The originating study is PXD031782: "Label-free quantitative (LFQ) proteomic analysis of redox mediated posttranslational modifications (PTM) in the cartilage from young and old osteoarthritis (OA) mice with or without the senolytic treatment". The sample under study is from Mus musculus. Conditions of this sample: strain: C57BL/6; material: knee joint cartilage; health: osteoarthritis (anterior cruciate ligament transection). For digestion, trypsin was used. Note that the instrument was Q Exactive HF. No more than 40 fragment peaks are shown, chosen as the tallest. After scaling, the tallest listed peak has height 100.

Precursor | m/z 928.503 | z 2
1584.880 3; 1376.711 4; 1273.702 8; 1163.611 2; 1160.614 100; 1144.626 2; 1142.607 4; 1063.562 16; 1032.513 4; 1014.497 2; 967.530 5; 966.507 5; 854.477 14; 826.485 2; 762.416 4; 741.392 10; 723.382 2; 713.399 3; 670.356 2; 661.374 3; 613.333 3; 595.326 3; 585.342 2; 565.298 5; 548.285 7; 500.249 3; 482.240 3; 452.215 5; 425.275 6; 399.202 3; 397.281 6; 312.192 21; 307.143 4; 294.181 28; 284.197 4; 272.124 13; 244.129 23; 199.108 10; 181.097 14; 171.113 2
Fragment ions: 307.143 is y2; 548.285 is y5; 661.374 is y6; 762.416 is y7; 966.507 is y9; 1063.562 is y10; 1160.614 is y11; 1273.702 is y12; 1584.880 is y15; 272.124 is b2; 1142.607 is y11-H2O; 452.215 is b4-H2O; 565.298 is b5-H2O; 244.129 is a2; 171.113 is IG internal; 181.097 is PT-H2O internal; 199.108 is PT internal; 294.181 is PTI-H2O internal; 312.192 is PTI internal; 399.202 is PPGF internal; 425.275 is PTIL internal; 500.249 is PPGFT internal; 613.333 is PPGFTI internal
Match: (cam)-DVPTILPPGFTIGAIC(cam)K
Certainty: 0.75
Competing matches: another sequence or form [0.25]
Neutral mass: 1854.991 Da